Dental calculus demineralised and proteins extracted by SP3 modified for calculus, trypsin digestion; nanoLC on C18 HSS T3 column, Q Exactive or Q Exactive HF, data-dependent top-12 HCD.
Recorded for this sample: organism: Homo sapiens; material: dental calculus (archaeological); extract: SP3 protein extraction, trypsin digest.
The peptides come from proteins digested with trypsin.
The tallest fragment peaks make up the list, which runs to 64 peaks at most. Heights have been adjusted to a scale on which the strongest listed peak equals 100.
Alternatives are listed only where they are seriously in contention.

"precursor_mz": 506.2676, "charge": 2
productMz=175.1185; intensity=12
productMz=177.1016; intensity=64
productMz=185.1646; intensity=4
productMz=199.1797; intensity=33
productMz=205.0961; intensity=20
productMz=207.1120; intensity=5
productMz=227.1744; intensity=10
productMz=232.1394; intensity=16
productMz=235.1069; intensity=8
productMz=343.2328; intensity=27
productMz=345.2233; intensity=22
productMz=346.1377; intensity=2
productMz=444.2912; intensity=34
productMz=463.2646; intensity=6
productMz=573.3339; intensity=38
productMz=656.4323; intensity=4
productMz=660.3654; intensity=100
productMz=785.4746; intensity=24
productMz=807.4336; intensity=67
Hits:
1) GFFSEVIGR (99%)
Modified residues: none
Elemental formula: C47H70N12O13
Monoisotopic mass: 1010.5185 Da
Backbone bonds with an ion: 7 of 8
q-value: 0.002
Observed mass: 1010.521 Da
Identified fragments: y_6+ (660.3654), y_7+ (807.4336), a_2+ (177.1016), y_5+ (573.3339), y_4+ (444.2912), y_3+ (345.2233), b_2+ (205.0961), y_2+ (232.1394), y_1+ (175.1185), int FS (235.1069), int FS-CO (207.1120)